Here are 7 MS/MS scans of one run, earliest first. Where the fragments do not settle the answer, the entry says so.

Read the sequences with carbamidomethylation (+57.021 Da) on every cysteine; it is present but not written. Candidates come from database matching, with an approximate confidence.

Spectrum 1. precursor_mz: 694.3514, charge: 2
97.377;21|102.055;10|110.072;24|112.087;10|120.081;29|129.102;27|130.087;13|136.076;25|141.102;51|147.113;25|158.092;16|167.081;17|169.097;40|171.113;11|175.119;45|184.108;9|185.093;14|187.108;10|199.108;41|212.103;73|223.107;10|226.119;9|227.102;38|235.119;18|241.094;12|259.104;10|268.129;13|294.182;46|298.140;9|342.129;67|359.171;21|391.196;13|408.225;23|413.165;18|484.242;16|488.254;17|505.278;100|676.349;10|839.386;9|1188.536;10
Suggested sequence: APEDVGNSIPNFK, probability 0.99
Precursor error: +7.4 ppm
Measured neutral mass: 1386.688 Da
Stretches of unproven order: A1-P2, V5-I9
Fragment ions: 147.11 y1, 294.18 y2, 408.23 y3, 505.28 y4, 169.10 b2, 298.14 b3, 413.17 b4, 129.10 y1-H2O, 130.09 y1-NH3, 391.20 y3-NH3, 488.25 y4-NH3, 141.10 a2, 241.09 int GNS-H2O, 259.10 int GNS, 342.13 int PED, 359.17 int PNF, 102.06 imm(E), 120.08 imm(F)

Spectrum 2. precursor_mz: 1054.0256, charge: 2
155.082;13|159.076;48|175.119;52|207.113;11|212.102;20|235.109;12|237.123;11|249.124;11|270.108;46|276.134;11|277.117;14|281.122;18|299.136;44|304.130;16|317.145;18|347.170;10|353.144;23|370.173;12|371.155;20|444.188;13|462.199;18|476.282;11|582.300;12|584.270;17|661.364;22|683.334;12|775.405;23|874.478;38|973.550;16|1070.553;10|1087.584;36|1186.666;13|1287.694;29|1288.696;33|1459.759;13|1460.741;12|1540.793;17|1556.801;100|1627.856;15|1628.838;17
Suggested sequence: SAGTYAPGDTVNVVNGQSTLR, probability 0.99
Precursor error: +1.2 ppm
Measured neutral mass: 2106.037 Da
Stretches of unproven order: S1-A2, G3-T4, G8-D9, G16-Q17, S18-L20
Fragment ions: 175.12 y1, 476.28 y4, 661.36 y6, 775.41 y7, 874.48 y8, 973.55 y9, 1087.58 y10, 1186.67 y11, 1287.69 y12, 1459.76 y14, 1556.80 y15, 1627.86 y16, 159.08 b2, 317.15 b4, 1070.55 y10-NH3, 299.14 b4-H2O, 462.20 b5-H2O, 155.08 int PG, 207.11 int YA-CO, 235.11 int YA, 270.11 int PGD, 371.16 int PGDT, 584.27 int PGDTVN, 1288.70 y12 isotope

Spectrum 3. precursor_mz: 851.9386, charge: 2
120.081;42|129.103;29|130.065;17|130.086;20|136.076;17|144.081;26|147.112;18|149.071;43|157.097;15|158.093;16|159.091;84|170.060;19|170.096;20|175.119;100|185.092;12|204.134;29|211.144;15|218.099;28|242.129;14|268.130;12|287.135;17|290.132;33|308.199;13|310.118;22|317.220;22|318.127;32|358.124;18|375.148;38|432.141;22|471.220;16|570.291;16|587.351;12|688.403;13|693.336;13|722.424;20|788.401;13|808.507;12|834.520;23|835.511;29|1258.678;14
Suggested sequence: WMGAPSTGQVTGNVLGK, probability 0.90
Precursor error: +6.9 ppm
Measured neutral mass: 1701.863 Da
Stretches of unproven order: W1-M2, A4-V10, G12-V14
Fragment ions: 147.11 y1, 204.13 y2, 317.22 y3, 587.35 y6, 688.40 y7, 318.13 b2, 375.15 b3, 129.10 y1-H2O, 130.09 y1-NH3, 290.13 a2, 287.14 int TGQ, 471.22 int PSTGQ, 570.29 int PSTGQV, 159.09 imm(W)

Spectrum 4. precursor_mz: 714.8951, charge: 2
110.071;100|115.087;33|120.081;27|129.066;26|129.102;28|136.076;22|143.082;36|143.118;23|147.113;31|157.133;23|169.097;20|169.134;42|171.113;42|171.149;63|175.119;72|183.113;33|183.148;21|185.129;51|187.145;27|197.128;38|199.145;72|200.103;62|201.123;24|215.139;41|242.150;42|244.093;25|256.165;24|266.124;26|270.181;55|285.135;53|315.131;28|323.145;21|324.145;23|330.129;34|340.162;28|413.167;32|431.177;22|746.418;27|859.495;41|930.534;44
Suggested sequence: AAGADIAILNSGSLR, probability 0.90
Precursor error: +1.7 ppm
Measured neutral mass: 1427.776 Da
Stretches of unproven order: A4-I6, L9-L14
Fragment ions: 175.12 y1, 746.42 y7, 859.50 y8, 930.53 y9, 143.08 b2, 200.10 b3, 115.09 a2, 244.09 int GAD, 315.13 int AGAD

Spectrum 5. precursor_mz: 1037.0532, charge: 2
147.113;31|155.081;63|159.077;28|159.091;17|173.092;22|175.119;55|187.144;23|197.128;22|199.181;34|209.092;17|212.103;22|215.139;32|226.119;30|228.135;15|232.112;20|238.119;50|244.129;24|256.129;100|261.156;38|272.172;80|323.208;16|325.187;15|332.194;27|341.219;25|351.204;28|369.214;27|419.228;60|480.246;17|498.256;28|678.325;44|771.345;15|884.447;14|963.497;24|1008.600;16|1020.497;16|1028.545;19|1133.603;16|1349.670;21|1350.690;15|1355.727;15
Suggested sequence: LIPGTLESEGITAICVSANK, probability 0.90
Precursor error: +4.6 ppm
Measured neutral mass: 2072.092 Da
Stretches of unproven order: L1-E7, S8-E9, G10-I11, T12-I14, C15-V16
Fragment ions: 147.11 y1, 261.16 y2, 332.19 y3, 419.23 y4, 678.33 y6, 963.50 y9, 1133.60 y11, 1349.67 y13, 244.13 y2-NH3, 199.18 a2, 1028.55 precursor-NH3²⁺, 238.12 int PGT-H2O, 256.13 int PGT, 369.21 int IPGT, 498.26 int PGTLE

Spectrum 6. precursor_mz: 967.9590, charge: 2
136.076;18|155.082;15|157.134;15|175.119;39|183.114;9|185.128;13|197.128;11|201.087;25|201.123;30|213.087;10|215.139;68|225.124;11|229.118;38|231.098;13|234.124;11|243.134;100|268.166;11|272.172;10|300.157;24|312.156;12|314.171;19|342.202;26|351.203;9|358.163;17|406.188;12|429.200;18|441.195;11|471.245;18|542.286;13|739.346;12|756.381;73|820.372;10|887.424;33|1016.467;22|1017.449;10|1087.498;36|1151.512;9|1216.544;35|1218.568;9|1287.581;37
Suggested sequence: LEIDLAEAEMPGLM(+15.99)ACR, probability 0.65; or LEIDLAEAEM(+15.99)PGLMACR, probability 0.25
Measured neutral mass: 1933.903 Da
Fragment ions (first sequence): 175.12 y1, 406.19 y3, 1151.51 y10, 243.13 b2, 471.25 b4, 756.38 y7-CH4SO, 887.42 y8-CH4SO, 1016.47 y9-CH4SO, 1087.50 y10-CH4SO, 1216.54 y11-CH4SO, 1287.58 y12-CH4SO, 225.12 b2-H2O, 215.14 a2, 268.17 int PGL, 300.16 int DLA, 314.17 int LAE, 342.20 int IDL, 358.16 int EID, 429.20 int DLAE

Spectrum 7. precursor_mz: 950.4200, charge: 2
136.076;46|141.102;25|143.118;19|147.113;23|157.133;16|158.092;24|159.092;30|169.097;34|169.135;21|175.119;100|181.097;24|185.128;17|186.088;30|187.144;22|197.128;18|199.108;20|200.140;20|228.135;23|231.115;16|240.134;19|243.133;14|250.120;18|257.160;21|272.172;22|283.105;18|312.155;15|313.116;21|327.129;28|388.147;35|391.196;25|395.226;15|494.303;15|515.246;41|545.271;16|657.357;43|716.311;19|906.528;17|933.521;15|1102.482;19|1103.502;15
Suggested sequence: DSQGVPVDPASMFDFCK, probability 0.90
Precursor error: +4.0 ppm
Measured neutral mass: 1898.825 Da
Stretches of unproven order: D1-G4, V5-D8, P9-M12, F13-C16
Fragment ions: 147.11 y1, 716.31 y5, 1102.48 y9, 388.15 b4, 313.12 b3-H2O

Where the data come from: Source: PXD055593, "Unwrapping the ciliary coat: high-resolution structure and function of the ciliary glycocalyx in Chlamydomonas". Sample species: Chlamydomonas reinhardtii. The study characterises the ciliary glycocalyx of Chlamydomonas reinhardtii, whose main component is the mucin-like glycoprotein FMG1B, using cryo-EM, cryo-ET and proteomics, and compares wild type with fmg1b and fmg1a-fmg1b mutants. The runs deposited here are in-source CID LC-MS/MS analyses of isolated cilia from the wild-type strain, used to identify N-glycosites of FMG1B. Experimental condition: strain: M32; genotype: wild type; material: isolated cilia. Cleavage enzyme: trypsin. MS/MS on Q Exactive HF, fragmentation by HCD.